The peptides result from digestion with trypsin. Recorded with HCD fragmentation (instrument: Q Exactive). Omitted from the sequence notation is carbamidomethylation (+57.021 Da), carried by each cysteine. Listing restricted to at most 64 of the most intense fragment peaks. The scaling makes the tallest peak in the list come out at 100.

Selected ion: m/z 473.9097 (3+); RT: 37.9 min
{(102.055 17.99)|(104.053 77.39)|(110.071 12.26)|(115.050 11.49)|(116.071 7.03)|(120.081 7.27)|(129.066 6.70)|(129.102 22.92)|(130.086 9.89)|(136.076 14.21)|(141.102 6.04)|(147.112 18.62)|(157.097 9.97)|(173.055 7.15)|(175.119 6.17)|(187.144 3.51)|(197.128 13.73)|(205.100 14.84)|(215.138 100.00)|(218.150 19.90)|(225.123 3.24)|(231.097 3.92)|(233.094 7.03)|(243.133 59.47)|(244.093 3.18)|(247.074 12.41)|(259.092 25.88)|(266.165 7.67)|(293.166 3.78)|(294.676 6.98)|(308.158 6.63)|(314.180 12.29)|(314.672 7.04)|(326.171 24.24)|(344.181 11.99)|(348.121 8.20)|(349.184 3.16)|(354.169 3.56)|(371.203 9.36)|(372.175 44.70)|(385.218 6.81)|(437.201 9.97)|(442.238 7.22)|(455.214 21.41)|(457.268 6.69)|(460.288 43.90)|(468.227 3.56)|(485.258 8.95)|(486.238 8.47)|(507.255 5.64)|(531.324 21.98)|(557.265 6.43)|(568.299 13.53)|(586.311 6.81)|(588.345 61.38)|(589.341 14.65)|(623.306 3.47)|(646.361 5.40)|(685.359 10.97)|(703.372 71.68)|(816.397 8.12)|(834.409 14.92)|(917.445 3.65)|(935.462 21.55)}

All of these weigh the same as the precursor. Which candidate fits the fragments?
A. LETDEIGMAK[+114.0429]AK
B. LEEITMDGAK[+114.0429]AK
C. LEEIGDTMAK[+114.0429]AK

Answer: B

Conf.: high, 99%
Annotation:
a2: 215.138
M immonium: 104.053
y6: 703.372
y5: 588.345
b2: 243.133
b3: 372.175
y3: 460.288
int. EE: 259.092
y1-H2O: 129.102
y4: 531.324
y8: 935.462
y2: 218.150
y1: 147.112
E immonium: 102.055
y7: 834.409
int. TM-CO: 205.100
b5-H2O: 568.299
int. MD: 247.074
int. AK[+114.0429]: 314.180
a3: 344.181
y6-H2O: 685.359
y1-NH3: 130.086
int. GAK[+114.0429]: 371.203
b4: 485.258
int. TMD: 348.121
y7-H2O: 816.397
y4^2+: 266.165
int. GAK[+114.0429]A: 442.238
int. DG: 173.055
int. TM: 233.094
y5^2+: 294.676
b5: 586.311
int. AK[+114.0429]A: 385.218
int. GA: 129.066
a4: 457.268
int. EE-CO: 231.097
y8-H2O: 917.445
b3-H2O: 354.169
y8^2+: 468.227
b2-H2O: 225.123
int. DGA: 244.093